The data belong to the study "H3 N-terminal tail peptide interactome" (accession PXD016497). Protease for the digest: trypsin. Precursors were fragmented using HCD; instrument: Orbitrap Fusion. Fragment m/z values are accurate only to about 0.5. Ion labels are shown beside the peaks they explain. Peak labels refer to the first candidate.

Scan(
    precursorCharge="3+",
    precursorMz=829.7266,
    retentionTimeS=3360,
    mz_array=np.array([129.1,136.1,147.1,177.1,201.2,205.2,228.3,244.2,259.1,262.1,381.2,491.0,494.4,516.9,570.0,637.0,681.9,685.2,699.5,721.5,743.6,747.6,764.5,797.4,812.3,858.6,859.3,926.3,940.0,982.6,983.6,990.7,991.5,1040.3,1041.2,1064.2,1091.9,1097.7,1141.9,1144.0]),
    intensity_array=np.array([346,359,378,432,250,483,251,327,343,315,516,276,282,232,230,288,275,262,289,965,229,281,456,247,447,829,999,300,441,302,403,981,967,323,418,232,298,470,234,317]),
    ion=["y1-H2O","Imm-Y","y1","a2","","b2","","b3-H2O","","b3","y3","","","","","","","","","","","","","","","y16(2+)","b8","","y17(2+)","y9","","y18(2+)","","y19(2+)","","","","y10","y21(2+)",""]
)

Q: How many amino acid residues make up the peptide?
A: 23 residues.

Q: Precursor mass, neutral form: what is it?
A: Subtract 1.00728 from the m/z and multiply the result by 3: 2486.158 Da.

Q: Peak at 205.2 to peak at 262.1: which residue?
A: Delta = 56.9; match: glycine (G) (residue mass 57.0).

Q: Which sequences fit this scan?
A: GFGFVTYSSTDEVDAAMTARPHK (99%)

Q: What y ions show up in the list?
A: y1, y3, y9, y10, y16, y17, y18, y19 and y21.

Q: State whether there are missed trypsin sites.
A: It has none.

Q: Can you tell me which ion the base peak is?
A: The annotation at m/z 859.3 is b8, which stands for the first 8 residues (GFGFVTYS), charge 1+.